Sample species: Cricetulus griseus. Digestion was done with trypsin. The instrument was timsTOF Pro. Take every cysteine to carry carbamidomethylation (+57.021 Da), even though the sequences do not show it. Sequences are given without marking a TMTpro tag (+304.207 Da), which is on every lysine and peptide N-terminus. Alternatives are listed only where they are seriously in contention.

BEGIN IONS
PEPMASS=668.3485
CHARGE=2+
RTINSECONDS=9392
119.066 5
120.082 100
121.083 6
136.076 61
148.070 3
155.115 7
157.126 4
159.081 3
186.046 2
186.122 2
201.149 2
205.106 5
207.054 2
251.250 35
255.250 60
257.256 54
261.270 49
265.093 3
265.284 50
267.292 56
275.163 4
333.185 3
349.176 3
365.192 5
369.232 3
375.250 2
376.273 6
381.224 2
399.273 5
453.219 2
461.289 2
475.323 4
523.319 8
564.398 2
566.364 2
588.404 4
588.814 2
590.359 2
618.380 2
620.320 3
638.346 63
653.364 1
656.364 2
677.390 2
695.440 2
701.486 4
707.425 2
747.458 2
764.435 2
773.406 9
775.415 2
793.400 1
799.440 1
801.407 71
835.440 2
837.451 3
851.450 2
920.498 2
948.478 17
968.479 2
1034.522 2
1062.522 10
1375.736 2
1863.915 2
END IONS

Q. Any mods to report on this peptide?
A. No, none.

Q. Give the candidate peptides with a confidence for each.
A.
* AFDYFNLAA | 90%

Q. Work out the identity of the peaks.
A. 120.082 -> imm(F) | 136.076 -> imm(Y) | 523.319 -> b2 | 638.346 -> b3 | 801.407 -> b4 | 948.478 -> b5 | 1034.522 -> a6 | 1062.522 -> b6

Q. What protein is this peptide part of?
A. Protein sel-1 homolog 1 (Sel1l, G3HA80), residues 397 to 405.

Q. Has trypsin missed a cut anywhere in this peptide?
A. No, none.

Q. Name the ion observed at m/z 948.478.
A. The ion at m/z 948.478 is b5, corresponding to the first 5 residues (AFDYF), charge 1+.

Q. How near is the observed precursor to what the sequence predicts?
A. theoretical_mz=668.3488; error=-0.5 ppm.